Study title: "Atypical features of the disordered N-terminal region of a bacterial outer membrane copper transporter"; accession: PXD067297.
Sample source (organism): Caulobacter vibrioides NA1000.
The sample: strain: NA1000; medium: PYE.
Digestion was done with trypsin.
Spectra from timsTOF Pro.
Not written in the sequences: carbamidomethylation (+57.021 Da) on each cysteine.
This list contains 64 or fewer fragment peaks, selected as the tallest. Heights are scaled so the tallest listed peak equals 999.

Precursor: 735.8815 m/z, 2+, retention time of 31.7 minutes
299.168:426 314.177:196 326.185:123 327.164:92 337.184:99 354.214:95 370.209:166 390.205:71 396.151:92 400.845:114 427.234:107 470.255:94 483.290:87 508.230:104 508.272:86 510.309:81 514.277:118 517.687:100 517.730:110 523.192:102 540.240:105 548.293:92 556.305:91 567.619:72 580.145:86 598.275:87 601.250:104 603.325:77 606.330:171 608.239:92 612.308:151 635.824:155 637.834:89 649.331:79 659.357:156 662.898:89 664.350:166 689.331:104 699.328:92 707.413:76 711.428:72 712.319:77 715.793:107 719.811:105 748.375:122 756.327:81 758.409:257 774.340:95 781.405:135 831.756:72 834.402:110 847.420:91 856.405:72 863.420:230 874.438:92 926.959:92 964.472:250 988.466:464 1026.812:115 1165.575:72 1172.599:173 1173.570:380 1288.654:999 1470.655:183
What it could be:
* NALAIDDVGEQVAR, 0.90
Modifications: none
Monoisotopic mass: 1469.7474 Da
Matched intensity: 20%
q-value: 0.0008
Protein match: Localization factor PodJL (podJ, B8GXA0)
Protein positions: 404-417
Fragment matches:
299.168 → b3
370.209 → b4
483.290 → b5
659.357 → y6
758.409 → y7
856.405 → y8-NH3
988.466 → y9
1172.599 → y11